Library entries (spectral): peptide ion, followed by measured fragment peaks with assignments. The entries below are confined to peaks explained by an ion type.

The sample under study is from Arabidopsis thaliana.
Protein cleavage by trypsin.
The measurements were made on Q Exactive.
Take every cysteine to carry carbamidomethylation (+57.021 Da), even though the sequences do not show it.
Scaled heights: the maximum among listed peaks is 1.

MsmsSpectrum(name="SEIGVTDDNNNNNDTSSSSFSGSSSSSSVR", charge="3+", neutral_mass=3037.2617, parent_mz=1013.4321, peaks={387.187: (0.122, "b4"), 448.248: (0.051, "y4"), 468.248: (0.054, "b5-H2O"), 486.257: (0.120, "b5"), 535.290: (0.073, "y5"), 587.307: (0.041, "b6"), 622.321: (0.127, "y6"), 709.354: (0.195, "y7"), 796.388: (0.214, "y8"), 835.393: (0.023, "y9-H2O"), 853.405: (0.709, "y9"), 922.429: (0.082, "y10-H2O"), 931.407: (0.019, "b9"), 940.437: (1.000, "y10"), 1045.450: (0.041, "b10"), 1069.491: (0.023, "y11-H2O"), 1087.510: (0.595, "y11"), 1156.522: (0.053, "y12-H2O"), 1174.541: (0.532, "y12"), 1261.570: (0.425, "y13"), 1348.605: (0.357, "y14"), 1435.640: (0.405, "y15"), 1536.668: (0.138, "y16"), 1651.713: (0.109, "y17")})
Estimated confidence: confident